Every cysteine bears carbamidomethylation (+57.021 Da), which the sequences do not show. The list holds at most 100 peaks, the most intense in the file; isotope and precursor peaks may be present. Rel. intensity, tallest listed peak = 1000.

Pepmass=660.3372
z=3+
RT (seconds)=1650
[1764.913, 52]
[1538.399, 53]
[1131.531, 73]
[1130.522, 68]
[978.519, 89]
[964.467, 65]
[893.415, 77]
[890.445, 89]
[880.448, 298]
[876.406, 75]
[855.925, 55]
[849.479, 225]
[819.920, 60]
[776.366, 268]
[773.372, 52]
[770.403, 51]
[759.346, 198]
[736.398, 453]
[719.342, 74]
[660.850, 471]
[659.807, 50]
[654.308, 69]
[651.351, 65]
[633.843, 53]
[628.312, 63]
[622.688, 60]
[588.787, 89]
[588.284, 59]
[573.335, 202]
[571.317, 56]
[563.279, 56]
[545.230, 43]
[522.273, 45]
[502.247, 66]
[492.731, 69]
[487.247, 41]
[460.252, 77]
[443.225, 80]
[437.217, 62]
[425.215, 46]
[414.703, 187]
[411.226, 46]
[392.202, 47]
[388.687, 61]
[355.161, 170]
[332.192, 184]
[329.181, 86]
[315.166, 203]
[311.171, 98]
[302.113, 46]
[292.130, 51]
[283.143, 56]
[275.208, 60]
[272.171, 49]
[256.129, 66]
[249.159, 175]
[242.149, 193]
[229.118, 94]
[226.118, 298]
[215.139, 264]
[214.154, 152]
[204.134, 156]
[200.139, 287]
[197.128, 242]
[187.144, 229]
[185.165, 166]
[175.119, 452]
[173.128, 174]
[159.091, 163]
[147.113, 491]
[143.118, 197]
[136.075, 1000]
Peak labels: y1 (147.113) | y2 (204.134) | y3 (332.192) | y4 (460.252) | y5 (573.335) | y6 (736.398) | y7 (849.479) | y8 (978.519) | b6 (719.342) | b7 (776.366) | b7^2 (388.687) | b8^2 (437.217) | b10 (1130.522) | y3-17 (315.166) | y4-17 (443.225) | b5-17 (588.284) | b7-17 (759.346) | b9-17^2 (492.731) | internal IQ-28 (214.154) | internal PQ (226.118) | internal IQ (242.149) | internal PQE (355.161) | Imm-Y (136.075) | b10+i (1131.531)
Peptide: RPSYTNGPQEIYIQQGK (confidence 99%)
PTMs: none | Theoretical neutral mass: 1977.9908 Da | Bond coverage: 11 of 16 | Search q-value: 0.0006 | Precursor neutral mass: 1977.990 Da

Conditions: The proteins underwent trypsin digestion. Spectrometer: Q Exactive HF.